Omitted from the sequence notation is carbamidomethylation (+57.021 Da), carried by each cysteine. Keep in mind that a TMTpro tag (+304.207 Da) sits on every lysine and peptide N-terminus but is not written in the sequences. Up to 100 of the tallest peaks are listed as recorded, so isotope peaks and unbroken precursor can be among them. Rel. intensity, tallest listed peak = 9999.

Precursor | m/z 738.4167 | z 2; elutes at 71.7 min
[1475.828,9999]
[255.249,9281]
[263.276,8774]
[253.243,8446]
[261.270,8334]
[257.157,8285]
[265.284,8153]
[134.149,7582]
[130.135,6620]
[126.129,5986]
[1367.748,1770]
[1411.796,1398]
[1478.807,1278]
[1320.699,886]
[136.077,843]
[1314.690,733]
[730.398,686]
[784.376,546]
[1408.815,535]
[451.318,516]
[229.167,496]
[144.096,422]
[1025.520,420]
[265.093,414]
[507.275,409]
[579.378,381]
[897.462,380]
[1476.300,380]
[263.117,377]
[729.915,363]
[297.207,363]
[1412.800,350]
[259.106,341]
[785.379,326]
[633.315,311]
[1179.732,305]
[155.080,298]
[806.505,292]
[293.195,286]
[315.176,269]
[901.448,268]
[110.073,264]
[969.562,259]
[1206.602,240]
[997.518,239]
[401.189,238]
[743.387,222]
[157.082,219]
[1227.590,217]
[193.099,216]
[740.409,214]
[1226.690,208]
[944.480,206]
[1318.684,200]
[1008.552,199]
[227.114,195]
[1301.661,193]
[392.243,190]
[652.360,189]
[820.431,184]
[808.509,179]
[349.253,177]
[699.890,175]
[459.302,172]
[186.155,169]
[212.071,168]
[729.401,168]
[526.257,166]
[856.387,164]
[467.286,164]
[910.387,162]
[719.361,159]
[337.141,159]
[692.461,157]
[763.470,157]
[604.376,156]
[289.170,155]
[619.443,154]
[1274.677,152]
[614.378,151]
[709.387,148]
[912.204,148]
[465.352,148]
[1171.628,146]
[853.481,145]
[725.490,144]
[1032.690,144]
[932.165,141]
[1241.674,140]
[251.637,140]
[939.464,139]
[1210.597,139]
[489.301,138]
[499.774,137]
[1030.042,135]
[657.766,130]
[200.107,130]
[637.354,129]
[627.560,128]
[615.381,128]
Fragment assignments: 451.318 y1 +K, 579.378 y2 +Q, 692.461 y3 +I, 806.505 y4 +N, 969.562 y5 +Y, 392.243 b1 +S, 507.275 b2 +D, 784.376 b4 +YN, 897.462 b5 +I, 1025.520 b6 +Q, 729.915 precursor-NH3(2+), 1475.828 precursor, 136.077 immonium Y, 126.129 reporter, 130.135 reporter, 134.149 reporter, 785.379 b4 13C
ID: SDYNIQK, probability 85%
PTMs: only the fixed ones
Mass error: -6.0 ppm
Share of listed intensity explained: 33%
Backbone bonds with an ion: 6 of 6
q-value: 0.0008
Observed mass: 1474.819 Da

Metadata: Taxon: Cricetulus griseus. Conditions of this sample: run type: fraction series; strain: CHO-K1 GS; material: cells; extract: tryptic peptides, high pH reversed-phase fraction; fraction: fraction 2. Proteolysis: trypsin. Instrument = timsTOF Pro.